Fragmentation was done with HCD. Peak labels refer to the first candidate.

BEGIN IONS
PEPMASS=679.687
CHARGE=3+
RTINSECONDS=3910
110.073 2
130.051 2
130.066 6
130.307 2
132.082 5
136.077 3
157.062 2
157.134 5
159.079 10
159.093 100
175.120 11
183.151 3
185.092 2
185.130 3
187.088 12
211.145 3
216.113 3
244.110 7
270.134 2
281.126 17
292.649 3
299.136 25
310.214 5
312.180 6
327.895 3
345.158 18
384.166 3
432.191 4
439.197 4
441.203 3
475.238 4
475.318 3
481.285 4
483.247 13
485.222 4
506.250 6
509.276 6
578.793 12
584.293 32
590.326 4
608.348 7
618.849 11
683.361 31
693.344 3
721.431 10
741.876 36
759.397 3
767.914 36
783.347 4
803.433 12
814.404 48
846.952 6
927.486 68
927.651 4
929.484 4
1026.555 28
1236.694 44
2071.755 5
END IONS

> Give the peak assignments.
y(1) +R 175.120
y(2) +H 312.180
y(4) +GN 483.247
y(5) +T 584.293
y(5)^2 292.649
y(6) +V 683.361
y(7) +M 814.404
y(8) +I 927.486
y(9) +V 1026.555
y(11) +PL 1236.694
y(11)^2 618.849
y(14)^2 +PSN 767.914
y(15)^2 +A 803.433
y(16)^2 +S 846.952
b(2) +TG 159.079
b(3) +W 345.158
b(4) +S 432.191
y(14)-NH3^2 759.397
b(5)-H2O 485.222
b(8)-H2O 783.347
int. PL-CO 183.151
int. PS 185.092
int. PL 211.145
int. GW-CO 216.113
int. GW 244.110
int. PSN-H2O 281.126
int. PSN 299.136
int. PLV 310.214
int. PSNPL 509.276
immonium H 110.073
immonium W 159.093

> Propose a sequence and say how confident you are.
TGWSAPSNPLVIMVTGNHR
Assignment confidence: 0.99

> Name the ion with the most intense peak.
For m/z 159.093, the assignment is immonium W: the immonium ion of tryptophan.

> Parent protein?
Killer cell immunoglobulin-like receptor 3DL2 (KIR3DL2, P43630), residues 104 to 122.